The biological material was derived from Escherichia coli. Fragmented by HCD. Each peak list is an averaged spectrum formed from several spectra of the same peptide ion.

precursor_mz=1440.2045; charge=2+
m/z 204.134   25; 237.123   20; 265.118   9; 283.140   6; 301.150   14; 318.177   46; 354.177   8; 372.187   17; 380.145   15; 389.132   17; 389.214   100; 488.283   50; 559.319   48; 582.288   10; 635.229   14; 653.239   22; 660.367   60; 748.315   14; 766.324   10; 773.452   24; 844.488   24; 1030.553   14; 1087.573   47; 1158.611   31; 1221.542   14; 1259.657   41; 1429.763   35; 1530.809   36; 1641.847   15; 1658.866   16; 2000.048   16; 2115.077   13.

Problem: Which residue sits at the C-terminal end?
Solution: Lysine, symbol K.

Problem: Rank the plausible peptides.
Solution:
1. TYDSADLNGGNLQTGLTAGGEALTAVANGK | almost certain

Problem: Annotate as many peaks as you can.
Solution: y4+ at 389.21, y7+ at 660.37, y5+ at 488.28, y6+ at 559.32, y12+ at 1087.57, y3+ at 318.18, y14+ at 1259.66, y17+ at 1530.81, y16+ at 1429.76, y13+ at 1158.61, y2+ at 204.13, y9+ at 844.49, y8+ at 773.45, b6+ at 653.24, a2+ at 237.12, y4-NH3+ at 372.19, DSAD internal at 389.13, y18+ at 1658.87, y22+ at 2000.05, y18-NH3+ at 1641.85, b3+ at 380.15, y11+ at 1030.55, b6-H2O+ at 635.23, y3-NH3+ at 301.15, b12+ at 1221.54, b7-H2O+ at 748.32, b7+ at 766.32, b2+ at 265.12

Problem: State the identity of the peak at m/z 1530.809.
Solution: m/z 1530.809 represents y17+, namely the last 17 residues (TGLTAGGEALTAVANGK), charge 1+.

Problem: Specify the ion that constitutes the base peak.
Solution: Ion y4+ is the peak at m/z 389.214: the last 4 residues (ANGK), charge 1+.

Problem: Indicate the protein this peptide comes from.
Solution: Flagellin (fliC, P04949), residues 377 to 406.

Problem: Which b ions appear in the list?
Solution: b2, b3, b6, b7 and b12.